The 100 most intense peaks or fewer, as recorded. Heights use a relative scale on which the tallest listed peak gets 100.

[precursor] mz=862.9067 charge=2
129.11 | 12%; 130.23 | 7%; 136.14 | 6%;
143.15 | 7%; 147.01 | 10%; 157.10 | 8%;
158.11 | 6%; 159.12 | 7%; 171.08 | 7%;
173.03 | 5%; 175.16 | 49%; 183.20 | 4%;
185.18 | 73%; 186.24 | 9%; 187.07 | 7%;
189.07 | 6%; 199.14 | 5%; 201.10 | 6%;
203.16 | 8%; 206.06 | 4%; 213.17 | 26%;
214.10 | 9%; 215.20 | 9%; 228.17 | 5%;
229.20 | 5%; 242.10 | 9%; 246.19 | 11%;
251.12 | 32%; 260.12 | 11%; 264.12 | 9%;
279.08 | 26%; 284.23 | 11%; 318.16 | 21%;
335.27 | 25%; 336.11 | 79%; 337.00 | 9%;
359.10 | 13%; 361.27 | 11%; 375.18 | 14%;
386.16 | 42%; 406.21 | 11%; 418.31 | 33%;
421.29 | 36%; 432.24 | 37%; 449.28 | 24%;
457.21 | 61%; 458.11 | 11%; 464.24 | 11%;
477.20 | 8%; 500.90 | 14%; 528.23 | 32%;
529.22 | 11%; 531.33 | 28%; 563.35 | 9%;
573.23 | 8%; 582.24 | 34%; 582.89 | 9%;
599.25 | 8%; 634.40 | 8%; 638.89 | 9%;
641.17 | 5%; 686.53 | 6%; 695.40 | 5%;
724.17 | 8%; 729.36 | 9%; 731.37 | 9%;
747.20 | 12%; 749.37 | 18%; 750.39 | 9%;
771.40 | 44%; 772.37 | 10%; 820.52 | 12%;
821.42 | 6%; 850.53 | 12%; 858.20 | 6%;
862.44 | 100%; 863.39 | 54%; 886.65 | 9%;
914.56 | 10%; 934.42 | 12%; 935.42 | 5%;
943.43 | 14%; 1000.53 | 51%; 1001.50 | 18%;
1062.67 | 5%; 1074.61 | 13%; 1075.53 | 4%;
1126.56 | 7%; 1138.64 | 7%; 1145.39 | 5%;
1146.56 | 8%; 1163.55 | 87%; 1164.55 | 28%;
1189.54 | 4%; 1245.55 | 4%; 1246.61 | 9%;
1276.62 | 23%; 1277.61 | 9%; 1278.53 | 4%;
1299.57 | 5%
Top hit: MFGLIYGGDHTDTAAR - 0.99
Modifications: none
Chemical formula: C75H113N21O24S
Bond coverage: 11 of 15
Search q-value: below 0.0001
Protein: PgPepO oligopeptidase Metallo peptidase MEROPS family M13 (MSMEI_0227, I7FCS2)
Species: Mycolicibacterium smegmatis
Precursor neutral mass: 1723.799 Da
Order not shown by the fragments: M1-F2, G8-D9, T11-D12, T13-A14
Identified fragments: 136.14 Imm-Y | 157.10 y1-H2O | 175.16 y1 | 228.17 y2-H2O | 229.20 y2-NH3 | 246.19 y2 | 251.12 a2 | 279.08 b2 | 318.16 b3-H2O | 336.11 b3 | 418.31 y4 | 421.29 a4 | 449.28 b4 | 500.90 y10^2 | 582.24 y11^2 | 634.40 y6 | 638.89 y12^2 | 686.53 y13-H2O^2 | 695.40 y13^2 | 724.17 y14^2 | 771.40 y7 | 772.37 y7 isotope | 943.43 y9 | 1000.53 y10 | 1001.50 y10 isotope | 1146.56 y11-NH3 | 1163.55 y11 | 1164.55 y11 isotope | 1276.62 y12 | 1277.61 y12 isotope

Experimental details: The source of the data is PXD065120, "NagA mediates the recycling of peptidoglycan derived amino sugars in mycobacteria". organism=Mycolicibacterium smegmatis. Sample details: material: whole cells; medium: Middlebrook 7H9; time: mid-exponential phase (OD600 0.8); genotype: nagA deletion mutant. Digestion was done with trypsin. Data were collected on Orbitrap Fusion. The fragment scans are low resolution (about ±0.5 m/z).